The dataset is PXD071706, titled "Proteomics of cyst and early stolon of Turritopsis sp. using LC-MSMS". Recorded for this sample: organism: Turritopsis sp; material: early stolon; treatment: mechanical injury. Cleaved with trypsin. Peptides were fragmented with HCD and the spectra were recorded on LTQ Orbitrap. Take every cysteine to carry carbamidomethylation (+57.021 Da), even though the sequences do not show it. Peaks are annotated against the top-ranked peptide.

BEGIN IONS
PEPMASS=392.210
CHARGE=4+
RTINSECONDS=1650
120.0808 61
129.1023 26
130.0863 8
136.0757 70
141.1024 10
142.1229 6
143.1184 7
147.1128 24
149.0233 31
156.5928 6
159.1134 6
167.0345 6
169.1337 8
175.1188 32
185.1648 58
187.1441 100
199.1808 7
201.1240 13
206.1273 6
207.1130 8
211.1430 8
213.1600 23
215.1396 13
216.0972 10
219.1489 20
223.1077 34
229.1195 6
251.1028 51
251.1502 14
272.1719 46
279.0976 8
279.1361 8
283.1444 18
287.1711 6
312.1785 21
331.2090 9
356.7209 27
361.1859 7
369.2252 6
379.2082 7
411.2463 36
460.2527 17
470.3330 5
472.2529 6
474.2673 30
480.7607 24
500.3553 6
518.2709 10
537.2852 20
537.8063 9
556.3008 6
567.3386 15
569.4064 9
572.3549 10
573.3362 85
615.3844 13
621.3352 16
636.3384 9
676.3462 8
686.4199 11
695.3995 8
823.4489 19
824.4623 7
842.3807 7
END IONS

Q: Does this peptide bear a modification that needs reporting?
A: No, there is none to report.

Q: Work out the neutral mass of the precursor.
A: Neutral mass = 4 × (m/z − 1.00728) = 1564.811 Da.

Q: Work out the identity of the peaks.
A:
136.0757: immonium Y
156.5928: y2^2+
175.1188: y1
187.1441: a2
206.1273: y3^2+
215.1396: b2
312.1785: y2
379.2082: internal LHQ
411.2463: y3
472.2529: y8-17^2+
480.7607: y8^2+
567.3386: y5
676.3462: y11^2+
695.3995: y6
823.4489: y7

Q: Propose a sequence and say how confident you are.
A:
1) TIDYLHQQGVVHR | 99%

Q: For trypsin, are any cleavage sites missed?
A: No missed sites.